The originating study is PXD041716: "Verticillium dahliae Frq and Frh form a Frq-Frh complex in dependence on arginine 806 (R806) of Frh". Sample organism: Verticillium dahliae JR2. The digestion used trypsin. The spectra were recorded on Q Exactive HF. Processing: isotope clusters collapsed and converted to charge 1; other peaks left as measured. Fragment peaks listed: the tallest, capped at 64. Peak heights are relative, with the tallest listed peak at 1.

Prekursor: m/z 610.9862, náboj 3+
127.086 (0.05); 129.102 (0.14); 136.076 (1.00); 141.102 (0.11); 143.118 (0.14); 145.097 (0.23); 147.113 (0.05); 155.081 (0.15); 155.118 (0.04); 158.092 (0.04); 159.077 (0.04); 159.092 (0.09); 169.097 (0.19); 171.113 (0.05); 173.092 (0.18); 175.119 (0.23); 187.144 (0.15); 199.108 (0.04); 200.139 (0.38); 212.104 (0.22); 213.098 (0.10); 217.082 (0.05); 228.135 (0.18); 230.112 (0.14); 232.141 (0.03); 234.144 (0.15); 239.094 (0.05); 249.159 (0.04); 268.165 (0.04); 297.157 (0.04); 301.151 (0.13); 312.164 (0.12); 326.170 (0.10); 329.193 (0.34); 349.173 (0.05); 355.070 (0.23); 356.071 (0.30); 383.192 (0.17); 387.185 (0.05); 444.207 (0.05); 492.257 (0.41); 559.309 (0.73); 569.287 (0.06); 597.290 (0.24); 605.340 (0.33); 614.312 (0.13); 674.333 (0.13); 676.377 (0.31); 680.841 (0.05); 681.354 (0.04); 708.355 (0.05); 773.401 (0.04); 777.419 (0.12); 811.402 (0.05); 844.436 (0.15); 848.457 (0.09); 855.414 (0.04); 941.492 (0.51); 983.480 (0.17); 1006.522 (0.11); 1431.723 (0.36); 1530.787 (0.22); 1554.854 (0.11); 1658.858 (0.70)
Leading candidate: ATGAVAVLYDATALYPGR with a sodium ion in place of a proton (+21.982 Da); the site is not settled
ID confidence: 90%
Taxon: Verticillium dahliae
Peak identities: 175.119 = y1 +R; 232.141 = y2 +G; 329.193 = y3 +P; 492.257 = y4 +Y; 605.340 = y5 +L; 676.377 = y6 +A; 777.419 = y7 +T; 848.457 = y8 +A; 680.841 = y12²⁺; 1431.723 = y13 +A; 1530.787 = y14 +V; 1658.858 = y16 +GA; 173.092 = b2 +AT; 230.112 = b3 +G; 301.151 = b4 +A; 983.480 = b10; 158.092 = y1-NH3; 312.164 = y3-NH3; 155.081 = b2-H2O; 212.104 = b3-H2O; 145.097 = a2; 143.118 = AV-CO internal; 159.077 = TG internal; 171.113 = AV internal; 228.135 = GAV internal; 136.076 = imm. Y